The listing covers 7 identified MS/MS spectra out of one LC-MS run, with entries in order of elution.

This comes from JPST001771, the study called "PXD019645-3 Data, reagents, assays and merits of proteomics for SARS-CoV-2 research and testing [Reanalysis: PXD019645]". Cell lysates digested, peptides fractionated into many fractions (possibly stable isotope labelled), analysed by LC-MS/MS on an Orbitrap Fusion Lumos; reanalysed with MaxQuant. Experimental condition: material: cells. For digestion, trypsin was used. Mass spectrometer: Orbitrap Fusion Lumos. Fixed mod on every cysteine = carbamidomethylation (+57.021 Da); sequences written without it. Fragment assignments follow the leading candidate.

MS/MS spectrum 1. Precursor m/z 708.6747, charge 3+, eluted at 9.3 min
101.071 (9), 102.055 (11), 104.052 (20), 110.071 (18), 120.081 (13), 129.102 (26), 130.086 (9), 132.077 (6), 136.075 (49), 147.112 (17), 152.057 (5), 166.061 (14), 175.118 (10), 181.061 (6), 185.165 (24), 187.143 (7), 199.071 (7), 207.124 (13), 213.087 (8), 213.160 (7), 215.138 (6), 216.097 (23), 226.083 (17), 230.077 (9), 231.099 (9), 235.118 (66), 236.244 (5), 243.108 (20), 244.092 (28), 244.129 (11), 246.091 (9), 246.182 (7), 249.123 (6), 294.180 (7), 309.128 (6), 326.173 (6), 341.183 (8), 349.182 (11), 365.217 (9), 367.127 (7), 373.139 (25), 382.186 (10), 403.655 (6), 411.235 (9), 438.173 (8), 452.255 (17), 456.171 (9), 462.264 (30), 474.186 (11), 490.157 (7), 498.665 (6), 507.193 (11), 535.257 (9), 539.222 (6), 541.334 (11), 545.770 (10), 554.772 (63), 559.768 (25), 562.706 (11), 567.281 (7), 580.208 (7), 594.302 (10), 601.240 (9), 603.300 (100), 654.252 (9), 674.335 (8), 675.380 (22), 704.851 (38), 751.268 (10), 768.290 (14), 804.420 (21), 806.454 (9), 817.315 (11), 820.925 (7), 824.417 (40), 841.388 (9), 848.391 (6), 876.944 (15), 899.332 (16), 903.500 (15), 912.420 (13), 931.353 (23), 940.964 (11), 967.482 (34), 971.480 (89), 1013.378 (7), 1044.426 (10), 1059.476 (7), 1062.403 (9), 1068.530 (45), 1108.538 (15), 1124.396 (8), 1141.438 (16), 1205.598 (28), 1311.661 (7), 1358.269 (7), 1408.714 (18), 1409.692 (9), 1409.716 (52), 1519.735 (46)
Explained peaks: 102.06 [E immonium] | 136.08 [Y immonium] | 175.12 [y1] | 216.10 [a2] | 226.08 [b2-H2O] | 244.09 [b2] | 341.18 [internal PDK] | 349.18 [y3] | 373.14 [b3] | 456.17 [b4-H2O] | 462.26 [y4] | 474.19 [b4] | 675.38 [y6] | 704.85 [y12++] | 804.42 [y7] | 940.96 [y16++] | 967.48 [y8] | 1068.53 [y9] | 1311.66 [y11] | 1408.71 [y12] | 1519.74 [y13-H2O]
Best candidate: NEETIEPDKTYENVLSSR
Reliability: confident
Formula: C89H142N24O36
Error: +0.2 ppm
Bonds covered: 12 of 17

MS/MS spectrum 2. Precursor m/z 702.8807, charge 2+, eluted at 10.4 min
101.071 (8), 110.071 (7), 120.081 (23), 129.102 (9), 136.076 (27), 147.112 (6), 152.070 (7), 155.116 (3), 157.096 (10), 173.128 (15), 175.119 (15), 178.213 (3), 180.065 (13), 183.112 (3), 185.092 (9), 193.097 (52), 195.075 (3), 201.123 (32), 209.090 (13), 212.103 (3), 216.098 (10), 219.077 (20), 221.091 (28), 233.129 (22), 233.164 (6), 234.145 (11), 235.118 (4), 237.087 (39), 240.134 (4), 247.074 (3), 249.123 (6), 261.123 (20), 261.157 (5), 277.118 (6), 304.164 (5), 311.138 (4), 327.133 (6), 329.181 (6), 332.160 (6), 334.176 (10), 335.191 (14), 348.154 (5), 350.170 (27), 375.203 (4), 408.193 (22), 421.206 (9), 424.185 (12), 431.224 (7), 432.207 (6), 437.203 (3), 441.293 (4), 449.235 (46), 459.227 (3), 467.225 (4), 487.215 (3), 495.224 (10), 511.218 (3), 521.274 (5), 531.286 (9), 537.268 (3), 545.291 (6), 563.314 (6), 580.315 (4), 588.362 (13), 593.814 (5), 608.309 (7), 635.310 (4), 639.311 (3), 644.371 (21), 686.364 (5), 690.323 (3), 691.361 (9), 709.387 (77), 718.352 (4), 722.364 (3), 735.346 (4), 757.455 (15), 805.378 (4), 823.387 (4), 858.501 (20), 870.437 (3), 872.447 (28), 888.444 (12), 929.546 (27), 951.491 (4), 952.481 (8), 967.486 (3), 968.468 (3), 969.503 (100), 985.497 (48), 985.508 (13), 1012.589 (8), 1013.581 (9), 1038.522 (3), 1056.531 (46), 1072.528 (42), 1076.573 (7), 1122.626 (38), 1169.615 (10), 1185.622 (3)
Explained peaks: 101.07 [Q immonium] | 173.13 [a2] | 175.12 [y1] | 183.11 [b2-H2O] | 201.12 [b2] | 304.16 [y2] | 329.18 [b3] | 531.29 [y4] | 593.81 [y10-H2O++] | 644.37 [y5] | 757.46 [y6] | 858.50 [y7] | 929.55 [y8] | 1076.57 [y9]
Best candidate: LSQM[Oxidation]ATILNLER
Reliability: fairly confident
Formula: C59H105N17O20S
Error: +1.8 ppm
Bonds covered: 9 of 11

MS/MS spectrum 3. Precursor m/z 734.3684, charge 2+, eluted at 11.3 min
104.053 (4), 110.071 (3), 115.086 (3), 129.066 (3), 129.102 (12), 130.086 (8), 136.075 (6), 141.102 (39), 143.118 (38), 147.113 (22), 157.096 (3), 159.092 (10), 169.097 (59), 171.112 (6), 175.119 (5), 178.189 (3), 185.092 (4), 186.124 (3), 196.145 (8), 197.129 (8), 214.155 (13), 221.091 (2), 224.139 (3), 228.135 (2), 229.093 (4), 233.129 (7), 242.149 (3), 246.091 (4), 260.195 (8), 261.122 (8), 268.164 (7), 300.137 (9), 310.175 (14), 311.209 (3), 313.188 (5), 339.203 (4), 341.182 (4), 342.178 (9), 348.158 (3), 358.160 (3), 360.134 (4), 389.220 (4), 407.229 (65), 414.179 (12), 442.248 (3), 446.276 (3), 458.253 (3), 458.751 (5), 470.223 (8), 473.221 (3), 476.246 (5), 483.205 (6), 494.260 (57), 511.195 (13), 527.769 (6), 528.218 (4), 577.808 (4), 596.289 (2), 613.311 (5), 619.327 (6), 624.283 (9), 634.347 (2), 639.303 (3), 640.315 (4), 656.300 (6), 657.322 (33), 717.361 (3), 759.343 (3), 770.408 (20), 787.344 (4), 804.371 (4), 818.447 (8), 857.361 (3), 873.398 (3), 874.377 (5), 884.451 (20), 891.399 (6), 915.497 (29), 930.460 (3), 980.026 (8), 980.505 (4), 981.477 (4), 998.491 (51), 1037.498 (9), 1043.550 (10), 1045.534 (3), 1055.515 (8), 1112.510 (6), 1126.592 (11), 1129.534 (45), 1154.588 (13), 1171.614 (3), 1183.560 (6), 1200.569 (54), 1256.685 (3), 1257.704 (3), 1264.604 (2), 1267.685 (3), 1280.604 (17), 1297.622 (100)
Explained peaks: 104.05 [M immonium] | 129.10 [y1-H2O] | 130.09 [y1-NH3] | 136.08 [Y immonium] | 141.10 [internal PA-CO] | 143.12 [a2] | 147.11 [y1] | 157.10 [internal SP-CO] | 169.10 [internal PA] | 171.11 [b2] | 185.09 [internal SP] | 228.14 [internal NL] | 229.09 [internal NN] | 233.13 [internal PY-CO] | 246.09 [internal MN] | 261.12 [internal PY] | 268.16 [b3] | 300.14 [internal PAM] | 310.18 [y2] | 311.21 [a4] | 339.20 [b4] | 342.18 [internal NNL] | 360.13 [internal MNN] | 389.22 [y3-H2O] | 407.23 [y3] | 414.18 [internal PAMN] | 476.25 [y4-H2O] | 494.26 [y4] | 528.22 [internal PAMNN] | 640.32 [y11-H2O++] | 657.32 [y5] | 770.41 [y6] | 884.45 [y7] | 998.49 [y8] | 1112.51 [y9-NH3] | 1129.53 [y9] | 1200.57 [y10] | 1280.60 [y11-NH3] | 1297.62 [y11]
Best candidate: GLPAMNNLYSPYK
Reliability: confident
Formula: C67H102N16O19S
Error: -0.4 ppm
Bonds covered: 11 of 12

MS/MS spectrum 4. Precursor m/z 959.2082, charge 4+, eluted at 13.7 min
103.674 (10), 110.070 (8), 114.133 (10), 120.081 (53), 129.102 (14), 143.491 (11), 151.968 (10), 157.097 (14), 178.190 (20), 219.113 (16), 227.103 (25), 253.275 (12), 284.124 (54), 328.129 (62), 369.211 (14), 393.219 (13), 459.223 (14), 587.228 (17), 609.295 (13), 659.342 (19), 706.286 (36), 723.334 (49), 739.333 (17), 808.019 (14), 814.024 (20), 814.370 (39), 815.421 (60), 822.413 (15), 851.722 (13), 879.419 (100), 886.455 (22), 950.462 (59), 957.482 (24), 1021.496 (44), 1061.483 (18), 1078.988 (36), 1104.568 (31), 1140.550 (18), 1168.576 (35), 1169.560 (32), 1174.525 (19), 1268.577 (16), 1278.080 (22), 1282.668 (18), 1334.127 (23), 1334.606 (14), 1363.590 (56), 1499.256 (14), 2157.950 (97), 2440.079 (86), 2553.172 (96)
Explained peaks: 110.07 [H immonium] | 120.08 [F immonium] | 129.10 [y1-H2O] | 157.10 [a2] | 219.11 [internal FA] | 227.10 [internal PE] | 284.12 [internal PEG] | 393.22 [y3] | 587.23 [b5] | 609.30 [y5] | 706.29 [internal PVCSFD] | 723.33 [y6] | 739.33 [b7-H2O] | 814.02 [b22+++] | 815.42 [y8-CH4SO] | 822.41 [y7] | 851.72 [b23+++] | 879.42 [y8] | 950.46 [y9] | 1021.50 [y10] | 1078.99 [b19++] | 1104.57 [y11-CH4SO] | 1168.58 [y11] | 1268.58 [b23-NH3++] | 2440.08 [b22] | 2553.17 [b23]
Best candidate: SPNCQGLMHLQGKPVCSFDPEGLIFAAGVNSEM[Oxidation]VK
Reliability: fairly confident
Formula: C165H261N45O52S4
Error: -0.2 ppm
Bonds covered: 12 of 34

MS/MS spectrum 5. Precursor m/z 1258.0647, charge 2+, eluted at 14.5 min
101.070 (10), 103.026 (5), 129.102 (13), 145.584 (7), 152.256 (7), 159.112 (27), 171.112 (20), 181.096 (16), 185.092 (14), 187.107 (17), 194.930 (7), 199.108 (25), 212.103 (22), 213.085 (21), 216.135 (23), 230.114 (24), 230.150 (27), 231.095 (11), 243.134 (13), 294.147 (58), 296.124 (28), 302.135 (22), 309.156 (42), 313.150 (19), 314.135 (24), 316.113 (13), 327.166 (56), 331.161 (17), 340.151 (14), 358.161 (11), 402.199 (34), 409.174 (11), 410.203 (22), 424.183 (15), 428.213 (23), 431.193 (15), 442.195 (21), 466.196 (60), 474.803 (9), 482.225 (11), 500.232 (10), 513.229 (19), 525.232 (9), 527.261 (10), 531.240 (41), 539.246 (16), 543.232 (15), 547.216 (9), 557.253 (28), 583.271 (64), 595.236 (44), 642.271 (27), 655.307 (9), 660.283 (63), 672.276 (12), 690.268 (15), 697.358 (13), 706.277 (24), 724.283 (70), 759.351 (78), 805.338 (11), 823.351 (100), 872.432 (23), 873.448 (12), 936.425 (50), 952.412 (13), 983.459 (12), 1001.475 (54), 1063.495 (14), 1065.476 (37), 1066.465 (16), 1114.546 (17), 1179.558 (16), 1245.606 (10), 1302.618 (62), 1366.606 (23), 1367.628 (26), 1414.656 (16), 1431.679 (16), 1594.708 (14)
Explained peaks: 101.07 [Q immonium] | 129.10 [y1-H2O] | 159.11 [a2] | 187.11 [b2] | 230.15 [y2-CH4SO] | 294.15 [y2] | 296.12 [internal DPT-H2O] | 302.14 [b3] | 309.16 [internal PTQ-H2O] | 313.15 [internal TQT-H2O] | 314.14 [internal DPT] | 316.11 [internal EEG] | 327.17 [internal PTQ] | 331.16 [internal TQT] | 340.15 [internal VEE-H2O] | 358.16 [internal VEE] | 402.20 [y4-CH4SO] | 409.17 [y3] | 428.21 [internal PTQT] | 431.19 [internal GMIE] | 442.20 [internal DPTQ] | 466.20 [y4] | 482.23 [b5-H2O] | 500.23 [b5] | 531.24 [y5-CH4SO] | 557.25 [internal PTQTE] | 595.24 [y5] | 655.31 [y11++] | 660.28 [y6-CH4SO] | 706.28 [y6-H2O] | 724.28 [y6] | 759.35 [y7-CH4SO] | 805.34 [y7-H2O] | 823.35 [y7] | 872.43 [y8-CH4SO] | 936.43 [y8] | 1001.48 [y9-CH4SO] | 1065.48 [y9] | 1245.61 [y11-CH4SO] | 1302.62 [y12-CH4SO] | 1366.61 [y12]
Best candidate: SVDPTQTEYQGMIEIVEEGDM[Oxidation]K
Reliability: confident
Formula: C105H167N25O42S2
Error: +0.3 ppm
Bonds covered: 13 of 21

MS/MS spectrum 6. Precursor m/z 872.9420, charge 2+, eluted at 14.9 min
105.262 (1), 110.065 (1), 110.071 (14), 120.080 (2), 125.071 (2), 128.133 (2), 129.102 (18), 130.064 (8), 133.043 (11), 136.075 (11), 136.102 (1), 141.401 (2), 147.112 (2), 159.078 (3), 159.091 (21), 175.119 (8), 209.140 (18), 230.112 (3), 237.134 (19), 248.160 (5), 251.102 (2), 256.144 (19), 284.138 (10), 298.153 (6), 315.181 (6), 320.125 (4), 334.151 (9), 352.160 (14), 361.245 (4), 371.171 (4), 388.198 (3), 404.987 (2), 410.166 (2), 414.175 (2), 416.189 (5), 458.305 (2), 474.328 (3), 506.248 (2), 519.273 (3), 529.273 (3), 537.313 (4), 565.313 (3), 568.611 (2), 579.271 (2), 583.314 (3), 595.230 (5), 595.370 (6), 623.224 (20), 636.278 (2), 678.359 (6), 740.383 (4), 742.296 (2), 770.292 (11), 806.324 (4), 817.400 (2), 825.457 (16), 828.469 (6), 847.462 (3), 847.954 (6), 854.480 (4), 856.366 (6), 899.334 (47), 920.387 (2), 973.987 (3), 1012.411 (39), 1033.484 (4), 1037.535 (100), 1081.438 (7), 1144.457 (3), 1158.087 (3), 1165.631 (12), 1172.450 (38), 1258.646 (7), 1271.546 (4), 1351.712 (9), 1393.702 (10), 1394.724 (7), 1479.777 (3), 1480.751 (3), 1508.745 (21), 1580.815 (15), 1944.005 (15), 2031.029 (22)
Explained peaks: 110.07 [H immonium] | 120.08 [F immonium] | 129.10 [y1-H2O] | 147.11 [y1] | 159.09 [W immonium] | 209.14 [a2] | 237.13 [b2] | 248.16 [y2] | 334.15 [b3-H2O] | 352.16 [b3] | 361.25 [y3] | 416.19 [internal WTQ] | 474.33 [y4] | 529.27 [internal WTQI] | 636.28 [b10++] | 856.37 [b7] | 1271.55 [b10] | 1393.70 [y11] | 1508.75 [y12]
Best candidate: HVDPFMEWTQIITK
Reliability: confident
Formula: C81H121N19O22S
Error: +2.3 ppm
Bonds covered: 7 of 13

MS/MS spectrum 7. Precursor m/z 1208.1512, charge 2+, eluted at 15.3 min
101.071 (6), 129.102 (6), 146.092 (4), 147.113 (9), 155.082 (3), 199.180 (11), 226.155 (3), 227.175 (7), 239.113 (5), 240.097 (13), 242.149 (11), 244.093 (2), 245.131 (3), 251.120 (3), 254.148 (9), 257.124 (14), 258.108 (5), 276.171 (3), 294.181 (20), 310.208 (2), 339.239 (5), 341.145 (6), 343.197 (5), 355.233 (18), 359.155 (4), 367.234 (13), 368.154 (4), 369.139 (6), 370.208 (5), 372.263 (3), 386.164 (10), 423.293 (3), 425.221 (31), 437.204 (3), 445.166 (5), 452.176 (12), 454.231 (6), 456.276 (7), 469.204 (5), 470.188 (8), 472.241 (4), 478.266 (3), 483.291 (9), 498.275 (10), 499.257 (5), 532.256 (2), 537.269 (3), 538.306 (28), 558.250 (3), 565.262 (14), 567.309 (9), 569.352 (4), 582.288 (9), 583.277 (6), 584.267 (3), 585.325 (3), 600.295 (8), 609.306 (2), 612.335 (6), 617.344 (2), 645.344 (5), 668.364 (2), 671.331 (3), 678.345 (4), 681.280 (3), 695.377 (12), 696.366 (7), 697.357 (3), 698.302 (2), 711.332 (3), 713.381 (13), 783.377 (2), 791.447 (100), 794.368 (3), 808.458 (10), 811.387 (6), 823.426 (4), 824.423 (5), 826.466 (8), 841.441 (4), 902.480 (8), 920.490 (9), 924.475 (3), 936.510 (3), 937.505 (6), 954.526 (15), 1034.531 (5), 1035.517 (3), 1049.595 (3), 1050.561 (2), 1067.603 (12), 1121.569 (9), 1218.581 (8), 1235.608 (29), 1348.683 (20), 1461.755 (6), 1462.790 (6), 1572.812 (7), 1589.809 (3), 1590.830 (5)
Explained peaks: 101.07 [Q immonium] | 129.10 [y1-H2O] | 147.11 [y1] | 155.08 [internal PG] | 199.18 [a2] | 227.18 [b2] | 240.10 [internal QE-H2O] | 242.15 [internal IQ] | 244.09 [internal NE] | 245.13 [internal IM] | 254.15 [internal PGV] | 257.12 [internal QQ] | 258.11 [internal QE] | 276.17 [y2-H2O] | 294.18 [y2] | 341.15 [internal NEP] | 343.20 [internal TLQ] | 355.23 [b3] | 359.16 [internal QET] | 367.23 [internal PGVI] | 368.15 [internal QQE-H2O] | 370.21 [internal IQQ] | 386.16 [internal QQE] | 425.22 [y3] | 445.17 [internal NSNE] | 472.24 [internal QETL] | 483.29 [b4] | 498.28 [internal PGVIM] | 538.31 [y4] | 609.31 [y11-H2O++] | 612.34 [b5] | 645.34 [internal PGVIMF] | 695.38 [b6-H2O] | 713.38 [b6] | 791.45 [y7] | 808.46 [b7-H2O] | 826.47 [b7] | 902.48 [y16++] | 920.49 [y8] | 936.51 [b8-H2O] | 937.51 [b8-NH3] | 954.53 [b8] | 1034.53 [y9] | 1049.60 [b9-H2O] | 1067.60 [b9] | 1121.57 [y10] | 1218.58 [y11-NH3] | 1235.61 [y11] | 1348.68 [y12] | 1572.81 [y14-NH3]
Best candidate: IIQQETLQLINSNEPGVIMFK
Reliability: confident
Formula: C108H179N27O33S
Error: -0.0 ppm
Bonds covered: 17 of 20